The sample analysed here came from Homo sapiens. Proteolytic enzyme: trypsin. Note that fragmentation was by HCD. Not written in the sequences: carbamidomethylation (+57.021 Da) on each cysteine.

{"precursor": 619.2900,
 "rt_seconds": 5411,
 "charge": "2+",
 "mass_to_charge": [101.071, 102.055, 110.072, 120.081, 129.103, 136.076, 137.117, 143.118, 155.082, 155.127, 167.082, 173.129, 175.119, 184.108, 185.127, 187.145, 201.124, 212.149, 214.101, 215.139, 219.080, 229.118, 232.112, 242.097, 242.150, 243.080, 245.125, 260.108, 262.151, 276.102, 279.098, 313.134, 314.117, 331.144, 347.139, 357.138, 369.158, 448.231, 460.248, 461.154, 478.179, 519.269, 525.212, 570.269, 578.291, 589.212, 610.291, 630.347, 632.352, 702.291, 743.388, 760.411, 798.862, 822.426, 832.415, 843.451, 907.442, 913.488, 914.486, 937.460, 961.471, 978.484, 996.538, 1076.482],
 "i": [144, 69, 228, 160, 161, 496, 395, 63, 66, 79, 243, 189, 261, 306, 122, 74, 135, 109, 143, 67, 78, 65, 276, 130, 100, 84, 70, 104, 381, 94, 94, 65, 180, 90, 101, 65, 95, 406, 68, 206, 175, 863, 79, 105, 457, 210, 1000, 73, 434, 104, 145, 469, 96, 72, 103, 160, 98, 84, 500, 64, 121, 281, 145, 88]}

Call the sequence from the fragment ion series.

The precursor appears at m/z 619.2900 with charge 2+; its neutral mass is 1236.565 Da.

y ladder (C-terminus first), start = water + proton (19.018):
y1 175.119: +156.101 = R
y2 262.151: +87.032 = S
y3 448.231: +186.080 = W
y4 519.269: +71.038 = A
y5 632.352: +113.083 = L/I
y6 760.411: +128.059 = Q
y7 907.442: +147.031 = M(+15.99)
y8 978.484: +71.042 = A
From the final y ion to the whole peptide (MH+): 259.09 = tentatively C(+57.02) + V, or M + Q, order unknown

b series (read from the N-terminus; start 1.007, a proton):
b2 260.108: +259.101 = tentatively C(+57.02) + V, or M + Q, order unknown
b3 331.144: +71.036 = A
b4 478.179: +147.035 = M(+15.99)

What the steps support is [259.101]AM[+15.9949]QLAWSR; they leave the rest open. L stands for leucine or isoleucine, which have the same mass.

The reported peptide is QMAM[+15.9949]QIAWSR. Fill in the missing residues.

259.101: QM, 259.099 by calculation
Peptide mass: 1236.574 Da (calculated).

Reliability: probable
Ion assignments: 610.291 = prec-H2O 2+, 519.269 = y4, 914.486 = y8-CH4SO, 760.411 = y6, 632.352 = y5, 448.231 = y3, 262.151 = y2, 978.484 = y8, 232.112 = a2, 175.119 = y1, 589.212 = b5-NH3, 461.154 = b4-NH3, 314.117 = b3-NH3, 478.179 = b4, 843.451 = y7-CH4SO, 743.388 = y6-NH3, 101.071 = a1, 242.097 = b2-H2O, 185.127 = IA internal, 702.291 = b6-NH3, 260.108 = b2, 347.139 = AM[+15.9949]Q internal, 242.150 = QI internal, 907.442 = y7, 276.102 = M[+15.9949]Q internal, 331.144 = b3, 243.080 = b2-NH3, 219.080 = AM[+15.9949] internal, 245.125 = y2-NH3, 313.134 = b3-H2O